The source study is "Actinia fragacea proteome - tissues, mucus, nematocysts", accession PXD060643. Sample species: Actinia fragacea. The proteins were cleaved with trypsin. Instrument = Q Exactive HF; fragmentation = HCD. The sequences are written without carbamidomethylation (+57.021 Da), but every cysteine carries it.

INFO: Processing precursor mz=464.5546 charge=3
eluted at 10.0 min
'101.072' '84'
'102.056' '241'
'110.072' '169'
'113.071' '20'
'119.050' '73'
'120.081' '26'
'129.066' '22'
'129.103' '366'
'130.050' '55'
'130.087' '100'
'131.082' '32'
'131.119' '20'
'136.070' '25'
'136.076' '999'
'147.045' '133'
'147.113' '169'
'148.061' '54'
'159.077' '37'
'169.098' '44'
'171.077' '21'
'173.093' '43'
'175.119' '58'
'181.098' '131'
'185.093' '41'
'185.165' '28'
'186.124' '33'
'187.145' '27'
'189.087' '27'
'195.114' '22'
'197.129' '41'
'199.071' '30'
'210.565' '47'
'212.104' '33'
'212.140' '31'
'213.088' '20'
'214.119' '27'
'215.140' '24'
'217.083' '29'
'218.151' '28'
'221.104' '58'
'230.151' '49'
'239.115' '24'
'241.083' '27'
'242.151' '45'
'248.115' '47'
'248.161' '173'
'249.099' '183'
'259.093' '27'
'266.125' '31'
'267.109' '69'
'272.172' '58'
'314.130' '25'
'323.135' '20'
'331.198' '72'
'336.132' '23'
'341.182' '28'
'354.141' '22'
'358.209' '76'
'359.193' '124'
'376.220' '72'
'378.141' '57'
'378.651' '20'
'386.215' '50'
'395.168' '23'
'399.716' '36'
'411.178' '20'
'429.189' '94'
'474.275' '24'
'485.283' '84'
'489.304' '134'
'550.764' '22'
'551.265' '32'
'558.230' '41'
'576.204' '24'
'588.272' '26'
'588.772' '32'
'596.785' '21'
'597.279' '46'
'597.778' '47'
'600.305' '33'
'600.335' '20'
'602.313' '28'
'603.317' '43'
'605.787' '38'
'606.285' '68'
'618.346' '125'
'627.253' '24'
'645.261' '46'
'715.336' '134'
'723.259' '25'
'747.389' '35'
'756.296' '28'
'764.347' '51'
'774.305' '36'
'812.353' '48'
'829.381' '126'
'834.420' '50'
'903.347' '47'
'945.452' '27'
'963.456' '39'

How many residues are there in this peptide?
It contains 11 residues.

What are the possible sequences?
YQHESEELQTK
Conf.: 0.99

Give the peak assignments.
101.072,imm Q
102.056,imm E
110.072,imm H
129.103,y1-H2O
130.087,y1-NH3
136.076,imm Y
147.113,y1
189.087,int(ES-CO)
199.071,int(ES-H2O)
217.083,int(ES)
230.151,y2-H2O
239.115,int(HE-CO)
241.083,int(EE-H2O)
242.151,int(LQ)
248.161,y2
249.099,int(HE-H2O)
259.093,int(EE)
266.125,int(QH)
267.109,int(HE)
314.130,b5-H2O²⁺
323.135,b5²⁺
336.132,int(HES-H2O)
354.141,int(HES)
358.209,y3-H2O
359.193,y3-NH3
376.220,y3
378.651,b6-H2O²⁺
395.168,int(QHE)
411.178,b3-H2O
429.189,b3
489.304,y4
550.764,y9²⁺
558.230,b4
600.335,y5-H2O
605.787,y10-H2O²⁺
606.285,y10-NH3²⁺
618.346,y5
627.253,b5-H2O
645.261,b5
747.389,y6
756.296,b6-H2O
774.305,b6
834.420,y7
903.347,b7
945.452,y8-H2O
963.456,y8